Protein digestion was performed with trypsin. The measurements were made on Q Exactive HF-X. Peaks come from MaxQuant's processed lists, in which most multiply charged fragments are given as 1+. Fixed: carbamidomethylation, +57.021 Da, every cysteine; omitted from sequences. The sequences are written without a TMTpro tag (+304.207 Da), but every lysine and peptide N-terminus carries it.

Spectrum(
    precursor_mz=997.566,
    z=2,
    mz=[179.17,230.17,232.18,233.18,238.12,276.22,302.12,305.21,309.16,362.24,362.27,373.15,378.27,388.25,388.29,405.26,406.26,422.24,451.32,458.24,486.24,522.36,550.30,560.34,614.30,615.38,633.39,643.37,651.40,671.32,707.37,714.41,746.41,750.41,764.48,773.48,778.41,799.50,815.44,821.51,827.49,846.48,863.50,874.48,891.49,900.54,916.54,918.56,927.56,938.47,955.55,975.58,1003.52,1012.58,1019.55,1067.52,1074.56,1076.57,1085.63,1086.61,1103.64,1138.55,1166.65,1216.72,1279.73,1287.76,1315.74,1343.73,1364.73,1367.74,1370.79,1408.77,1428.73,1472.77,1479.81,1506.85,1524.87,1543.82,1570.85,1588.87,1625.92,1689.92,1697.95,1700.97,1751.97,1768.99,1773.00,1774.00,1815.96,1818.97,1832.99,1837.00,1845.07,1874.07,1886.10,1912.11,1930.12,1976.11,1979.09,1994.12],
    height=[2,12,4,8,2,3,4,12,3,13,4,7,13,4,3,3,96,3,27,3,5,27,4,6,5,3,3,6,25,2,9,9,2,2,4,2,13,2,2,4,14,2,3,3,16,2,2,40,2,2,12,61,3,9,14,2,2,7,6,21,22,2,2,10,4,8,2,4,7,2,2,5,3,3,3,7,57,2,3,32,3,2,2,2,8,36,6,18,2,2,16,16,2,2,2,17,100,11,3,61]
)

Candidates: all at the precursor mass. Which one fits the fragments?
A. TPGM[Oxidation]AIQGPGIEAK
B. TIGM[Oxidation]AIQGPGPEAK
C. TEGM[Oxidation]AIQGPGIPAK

A. Matching the b and y ions to the spectrum gives 22 for A, 8 for B and 6 for C.

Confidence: 0.99
Ion assignments: int PGM[Oxidation] (302.12) | intact tag (305.21) | int PGM[Oxidation]A (373.15) | a1+ (378.27) | b1+ (406.26) | y1+ (451.32) | int PGM[Oxidation]AI (486.24) | y2+ (522.36) | b3+ (560.34) | int PGM[Oxidation]AIQ (614.30) | y3-H2O+ (633.39) | b4-CH4SO+ (643.37) | y3+ (651.40) | b4+ (707.37) | y12-CH4SO++ (714.41) | y12++ (746.41) | a5+ (750.41) | y4+ (764.48) | b5+ (778.41) | y5+ (821.51) | b6-CH4SO+ (827.49) | a6+ (863.50) | b6+ (891.49) | y6-H2O+ (900.54) | y6+ (918.56) | b7-CH4SO+ (955.55) | y7+ (975.58) | b8-CH4SO+ (1012.58) | b7+ (1019.55) | b8+ (1076.57) | y8-H2O+ (1085.63) | y8-NH3+ (1086.61) | y8+ (1103.64) | b10-CH4SO+ (1166.65) | y9+ (1216.72) | b11-CH4SO+ (1279.73) | y10+ (1287.76) | a11+ (1315.74) | b11+ (1343.73) | y11-CH4SO+ (1370.79) | b12-CH4SO+ (1408.77) | b12+ (1472.77) | b13-CH4SO+ (1479.81) | y13-CH4SO+ (1524.87) | b13+ (1543.82) | y13-H2O+ (1570.85) | y13+ (1588.87) | p+ (1994.12)